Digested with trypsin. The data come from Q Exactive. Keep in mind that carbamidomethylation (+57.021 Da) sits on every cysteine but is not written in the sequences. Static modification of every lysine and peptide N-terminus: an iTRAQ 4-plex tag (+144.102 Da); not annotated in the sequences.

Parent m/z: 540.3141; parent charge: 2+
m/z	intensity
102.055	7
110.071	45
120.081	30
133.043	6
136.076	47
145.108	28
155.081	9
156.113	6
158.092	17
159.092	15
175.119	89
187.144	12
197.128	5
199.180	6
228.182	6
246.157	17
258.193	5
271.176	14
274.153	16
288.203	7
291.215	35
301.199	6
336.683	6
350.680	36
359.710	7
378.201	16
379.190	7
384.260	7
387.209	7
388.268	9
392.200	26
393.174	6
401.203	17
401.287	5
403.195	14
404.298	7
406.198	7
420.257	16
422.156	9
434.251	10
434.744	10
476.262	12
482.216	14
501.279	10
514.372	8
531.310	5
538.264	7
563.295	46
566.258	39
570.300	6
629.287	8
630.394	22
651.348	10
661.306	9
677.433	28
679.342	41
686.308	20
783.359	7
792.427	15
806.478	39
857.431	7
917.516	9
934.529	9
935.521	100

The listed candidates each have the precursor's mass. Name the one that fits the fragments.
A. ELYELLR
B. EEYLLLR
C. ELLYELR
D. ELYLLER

Which one? B, EEYLLLR.

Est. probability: 99%
Peak annotations:
175.119  y1
288.203  y2
401.287  y3
514.372  y4
677.433  y5
806.478  y6
274.153  b1
403.195  b2
566.258  b3
679.342  b4
792.427  b5
158.092  y1-NH3
271.176  y2-NH3
384.260  y3-NH3
246.157  a1
538.264  a3
651.348  a4
531.310  prec-H2O²⁺
406.198  internal-EYL
102.055  Imm-E
136.076  Imm-Y
145.108  intact tag